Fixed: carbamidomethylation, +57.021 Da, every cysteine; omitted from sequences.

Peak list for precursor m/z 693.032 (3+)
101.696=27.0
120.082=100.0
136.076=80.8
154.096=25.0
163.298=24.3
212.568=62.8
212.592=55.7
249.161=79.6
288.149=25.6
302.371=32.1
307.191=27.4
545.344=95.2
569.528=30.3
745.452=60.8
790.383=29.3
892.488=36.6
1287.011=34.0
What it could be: {"YIAGSAGTFGLFM[+15.9949]SIGSIIR": "low"}
Fragment annotation:
- 120.08: imm F
- 136.08: imm Y
- 249.16: a2
- 545.34: y5
- 745.45: y7
- 892.49: y8

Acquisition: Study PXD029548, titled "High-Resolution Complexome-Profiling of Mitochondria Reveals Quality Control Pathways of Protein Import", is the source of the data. The sample was obtained from Saccharomyces cerevisiae. Proteolysis: trypsin. The measurements were made on Orbitrap Exploris 480.